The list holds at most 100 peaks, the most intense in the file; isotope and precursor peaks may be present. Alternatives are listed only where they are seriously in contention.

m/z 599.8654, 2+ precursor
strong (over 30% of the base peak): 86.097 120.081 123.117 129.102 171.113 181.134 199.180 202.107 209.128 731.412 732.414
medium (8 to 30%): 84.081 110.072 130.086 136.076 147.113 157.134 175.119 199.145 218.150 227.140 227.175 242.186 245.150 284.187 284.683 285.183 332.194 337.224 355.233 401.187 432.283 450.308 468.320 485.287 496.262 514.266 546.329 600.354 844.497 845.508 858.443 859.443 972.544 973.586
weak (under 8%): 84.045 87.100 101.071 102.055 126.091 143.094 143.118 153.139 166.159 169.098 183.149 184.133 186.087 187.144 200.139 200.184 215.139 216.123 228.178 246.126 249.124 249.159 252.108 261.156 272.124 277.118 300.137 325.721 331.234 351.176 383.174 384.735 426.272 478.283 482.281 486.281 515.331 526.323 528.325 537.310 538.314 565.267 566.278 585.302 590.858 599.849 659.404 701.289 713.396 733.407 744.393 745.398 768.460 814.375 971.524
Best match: (ac)-ALKIPAMTIAK [good, 85%]; something unlisted [speculative, 15%]
PTMs: acetylation on the N-terminus
Elemental formula: C55H99N13O14S
Monoisotopic mass: 1197.7155 Da
Precursor error: +0.6 ppm
Bond coverage: 7 of 10
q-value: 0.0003
Species: Mus musculus
Annotated peaks: y7+ (731.412) | imm(L/I) (86.097) | y1-H2O+ (129.102) | b2-H2O+ (209.128) | y7+ isotope (732.414) | imm(K-NH3) (84.081) | b3-H2O+ (337.224) | y8+ (844.497) | a2+ (199.145) | b4+ (468.320) | y1+ (147.113) | b4-H2O+ (450.308) | y2+ (218.150) | b3+ (355.233) | y1-NH3+ (130.086) | y8+ isotope (845.508) | b2+ (227.140) | internal-PAMT (401.187) | y4+ (432.283) | imm(L/I) isotope (87.100) | prec-H2O++ (590.858) | internal-PAM (300.137) | y3+ (331.234) | y2-H2O+ (200.139) | y7-H2O+ (713.396) | y9-NH3++ (478.283)

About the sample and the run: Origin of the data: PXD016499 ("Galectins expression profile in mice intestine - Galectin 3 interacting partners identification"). The material is from Mus musculus. The sample: strain: C57BL/6; material: jejunum enterocytes. Protease used: trypsin. Fragmentation | HCD.